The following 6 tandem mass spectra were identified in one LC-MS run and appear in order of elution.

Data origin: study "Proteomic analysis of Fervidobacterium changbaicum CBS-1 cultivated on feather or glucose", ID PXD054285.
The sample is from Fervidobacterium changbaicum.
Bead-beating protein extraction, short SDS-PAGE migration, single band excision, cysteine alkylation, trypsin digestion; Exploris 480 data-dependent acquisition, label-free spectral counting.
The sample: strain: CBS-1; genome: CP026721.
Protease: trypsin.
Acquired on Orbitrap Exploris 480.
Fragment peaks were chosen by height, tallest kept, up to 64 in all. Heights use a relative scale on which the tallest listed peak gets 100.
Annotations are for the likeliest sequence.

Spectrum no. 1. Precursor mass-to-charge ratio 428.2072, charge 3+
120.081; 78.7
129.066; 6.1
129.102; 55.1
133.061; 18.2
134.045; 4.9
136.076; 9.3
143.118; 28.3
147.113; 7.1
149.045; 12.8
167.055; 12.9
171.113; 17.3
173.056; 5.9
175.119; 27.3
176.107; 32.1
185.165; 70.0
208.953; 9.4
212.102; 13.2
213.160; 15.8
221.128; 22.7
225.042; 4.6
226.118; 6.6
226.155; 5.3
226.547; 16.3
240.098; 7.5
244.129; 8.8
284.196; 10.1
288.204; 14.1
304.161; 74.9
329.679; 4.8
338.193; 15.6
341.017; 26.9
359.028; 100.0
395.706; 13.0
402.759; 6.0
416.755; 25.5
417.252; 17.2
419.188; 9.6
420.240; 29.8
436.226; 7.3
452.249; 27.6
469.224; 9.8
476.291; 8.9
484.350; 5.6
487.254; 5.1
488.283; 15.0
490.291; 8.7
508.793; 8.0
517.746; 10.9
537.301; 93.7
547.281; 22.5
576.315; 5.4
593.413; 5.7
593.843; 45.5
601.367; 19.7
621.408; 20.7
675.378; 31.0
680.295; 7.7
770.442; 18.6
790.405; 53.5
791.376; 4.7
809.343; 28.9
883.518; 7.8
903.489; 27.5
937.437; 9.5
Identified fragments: y1 at 175.12 | y3 at 436.23 | y5 at 680.30 | y6 at 809.34 | y7 at 937.44 | y7^2+ at 469.22 | y8^2+ at 517.75 | a2 at 221.13 | imm(F) at 120.08
Peptide: FTPKEEDFNR (good)
Calculated monoisotopic mass: 1281.5990 Da; Mass error: +0.6 ppm; Explained intensity: 15%; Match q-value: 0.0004

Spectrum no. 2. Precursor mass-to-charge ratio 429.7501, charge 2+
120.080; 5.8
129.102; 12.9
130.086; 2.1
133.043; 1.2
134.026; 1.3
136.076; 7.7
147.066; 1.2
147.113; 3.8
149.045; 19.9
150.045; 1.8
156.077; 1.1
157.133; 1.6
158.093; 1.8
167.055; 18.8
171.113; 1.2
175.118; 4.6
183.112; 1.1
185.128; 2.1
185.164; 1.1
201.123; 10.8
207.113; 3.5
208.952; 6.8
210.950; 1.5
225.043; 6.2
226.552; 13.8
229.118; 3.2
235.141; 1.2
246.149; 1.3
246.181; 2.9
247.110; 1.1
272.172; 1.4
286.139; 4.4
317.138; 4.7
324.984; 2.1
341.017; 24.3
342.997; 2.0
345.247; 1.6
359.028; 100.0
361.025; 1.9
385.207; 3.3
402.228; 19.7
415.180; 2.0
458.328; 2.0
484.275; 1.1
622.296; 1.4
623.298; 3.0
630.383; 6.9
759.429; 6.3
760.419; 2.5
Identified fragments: y1 at 147.11 | y2 at 246.18 | y3 at 345.25 | y4 at 458.33 | y6 at 630.38 | y7 at 759.43 | b2 at 229.12 | b3 at 286.14 | y1-H2O at 129.10 | y1-NH3 at 130.09 | a2 at 201.12
Peptide: VEGDIVVK (good)
Calculated monoisotopic mass: 857.4858 Da; Mass error: -0.2 ppm; Explained intensity: 17%; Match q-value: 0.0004

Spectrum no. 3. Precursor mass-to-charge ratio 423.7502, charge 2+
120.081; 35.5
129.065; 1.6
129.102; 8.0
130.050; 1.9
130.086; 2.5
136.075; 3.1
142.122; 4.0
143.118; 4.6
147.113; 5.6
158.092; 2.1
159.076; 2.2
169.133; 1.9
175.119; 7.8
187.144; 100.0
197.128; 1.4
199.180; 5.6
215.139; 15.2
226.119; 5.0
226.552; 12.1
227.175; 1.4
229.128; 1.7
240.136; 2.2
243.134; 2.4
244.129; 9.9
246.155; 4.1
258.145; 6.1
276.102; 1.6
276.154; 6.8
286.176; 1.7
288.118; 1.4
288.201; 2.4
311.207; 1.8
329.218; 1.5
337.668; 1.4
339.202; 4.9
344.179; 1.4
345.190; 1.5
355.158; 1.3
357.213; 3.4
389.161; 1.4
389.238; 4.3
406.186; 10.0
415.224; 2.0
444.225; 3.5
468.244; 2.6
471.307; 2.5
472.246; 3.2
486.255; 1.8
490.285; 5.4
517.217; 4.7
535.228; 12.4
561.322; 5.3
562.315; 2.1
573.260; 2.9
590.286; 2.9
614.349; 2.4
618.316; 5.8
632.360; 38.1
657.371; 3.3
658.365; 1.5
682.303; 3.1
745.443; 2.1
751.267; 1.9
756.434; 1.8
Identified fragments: y1 at 147.11 | y2 at 276.15 | y3 at 389.24 | y4 at 490.29 | y5 at 561.32 | y6 at 632.36 | y7 at 745.44 | b2 at 215.14 | b3 at 286.18 | b4 at 357.21 | y1-H2O at 129.10 | y1-NH3 at 130.09 | y2-H2O at 258.15 | y6-H2O at 614.35 | b2-H2O at 197.13 | b4-H2O at 339.20 | a2 at 187.14 | a4 at 329.22 | AAT-H2O internal at 226.12 | LE internal at 243.13 | AAT internal at 244.13 | TLE internal at 344.18
Peptide: TIAATLEK (firm)
Calculated monoisotopic mass: 845.4858 Da; Mass error: +0.0 ppm; Explained intensity: 58%; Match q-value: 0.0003

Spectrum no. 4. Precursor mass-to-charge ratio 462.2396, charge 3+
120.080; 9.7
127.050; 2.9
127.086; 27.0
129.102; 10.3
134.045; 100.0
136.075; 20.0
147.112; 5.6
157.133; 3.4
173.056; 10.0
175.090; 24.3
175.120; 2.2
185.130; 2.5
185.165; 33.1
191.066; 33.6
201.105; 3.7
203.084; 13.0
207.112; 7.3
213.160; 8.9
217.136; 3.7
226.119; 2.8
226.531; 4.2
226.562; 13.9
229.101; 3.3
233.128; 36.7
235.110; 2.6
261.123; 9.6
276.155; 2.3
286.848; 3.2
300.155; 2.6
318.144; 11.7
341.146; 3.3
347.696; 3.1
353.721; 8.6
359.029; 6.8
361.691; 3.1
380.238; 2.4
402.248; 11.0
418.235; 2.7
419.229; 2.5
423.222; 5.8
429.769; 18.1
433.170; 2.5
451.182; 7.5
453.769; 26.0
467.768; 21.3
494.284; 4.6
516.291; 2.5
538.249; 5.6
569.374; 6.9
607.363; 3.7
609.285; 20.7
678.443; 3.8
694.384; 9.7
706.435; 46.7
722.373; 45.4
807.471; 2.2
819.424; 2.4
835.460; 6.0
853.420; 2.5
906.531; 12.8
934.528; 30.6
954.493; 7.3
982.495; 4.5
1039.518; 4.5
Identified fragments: y1 at 134.05 | y2 at 191.07 | y4 at 451.18 | b2 at 213.16 | b5 at 569.37 | b6 at 706.44 | b6^2+ at 353.72 | b7^2+ at 402.25 | b8 at 934.53 | b8^2+ at 467.77 | b9^2+ at 516.29 | y2-H2O at 173.06 | y4-H2O at 433.17 | a2 at 185.17 | a6 at 678.44 | a8 at 906.53 | PM-CO internal at 201.11 | PM internal at 229.10 | PY-CO internal at 233.13 | PY internal at 261.12 | PYG internal at 318.14 | SIRH internal at 494.28 | imm(Y) at 136.08
Peptide: VISIRHPMPYGD (firm)
Calculated monoisotopic mass: 1383.6969 Da; Mass error: +0.0 ppm; Explained intensity: 56%; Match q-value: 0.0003

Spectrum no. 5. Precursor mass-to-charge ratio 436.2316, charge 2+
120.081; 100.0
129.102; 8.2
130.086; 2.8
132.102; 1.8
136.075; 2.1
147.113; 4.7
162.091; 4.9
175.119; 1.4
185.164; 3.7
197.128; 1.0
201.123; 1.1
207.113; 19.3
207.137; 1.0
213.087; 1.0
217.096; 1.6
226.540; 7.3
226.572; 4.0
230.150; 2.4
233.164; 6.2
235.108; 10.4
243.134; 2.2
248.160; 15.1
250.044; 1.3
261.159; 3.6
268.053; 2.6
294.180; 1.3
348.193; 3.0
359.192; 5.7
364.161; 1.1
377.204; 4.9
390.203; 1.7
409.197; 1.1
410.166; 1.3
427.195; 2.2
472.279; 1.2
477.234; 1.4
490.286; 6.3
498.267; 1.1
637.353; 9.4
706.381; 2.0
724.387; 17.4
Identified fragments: y1 at 147.11 | y2 at 248.16 | y3 at 377.20 | y4 at 490.29 | y5 at 637.35 | y6 at 724.39 | b2 at 235.11 | y1-H2O at 129.10 | y1-NH3 at 130.09 | y2-H2O at 230.15 | y3-H2O at 359.19 | y4-H2O at 472.28 | y6-H2O at 706.38 | b2-H2O at 217.10 | b3-H2O at 364.16 | a2 at 207.11 | FL-CO internal at 233.16 | LE internal at 243.13 | FL internal at 261.16 | SFL internal at 348.19 | FLE internal at 390.20 | SFLE internal at 477.23 | imm(F) at 120.08
Peptide: FSFLETK (firm)
Calculated monoisotopic mass: 870.4487 Da; Mass error: -0.1 ppm; Explained intensity: 85%; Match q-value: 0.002

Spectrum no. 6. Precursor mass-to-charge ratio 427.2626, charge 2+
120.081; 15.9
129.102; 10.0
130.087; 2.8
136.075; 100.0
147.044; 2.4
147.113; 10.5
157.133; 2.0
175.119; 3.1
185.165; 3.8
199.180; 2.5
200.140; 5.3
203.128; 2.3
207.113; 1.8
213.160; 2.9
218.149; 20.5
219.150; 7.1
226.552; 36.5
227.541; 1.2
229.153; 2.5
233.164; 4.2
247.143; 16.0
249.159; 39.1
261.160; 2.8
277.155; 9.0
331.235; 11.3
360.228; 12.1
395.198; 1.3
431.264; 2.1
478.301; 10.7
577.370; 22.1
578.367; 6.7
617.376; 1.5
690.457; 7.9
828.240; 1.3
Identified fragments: y1 at 147.11 | y2 at 218.15 | y3 at 331.24 | y4 at 478.30 | y5 at 577.37 | y6 at 690.46 | b2 at 277.16 | y1-H2O at 129.10 | y1-NH3 at 130.09 | y2-H2O at 200.14 | a2 at 249.16 | LV-CO internal at 185.17 | LV internal at 213.16 | VF-CO internal at 219.15 | FI-CO internal at 233.16 | VF internal at 247.14 | FI internal at 261.16 | LVF internal at 360.23 | VFIA internal at 431.26 | imm(F) at 120.08 | imm(Y) at 136.08
Peptide: YLVFIAK (firm)
Calculated monoisotopic mass: 852.5109 Da; Mass error: -0.3 ppm; Explained intensity: 83%; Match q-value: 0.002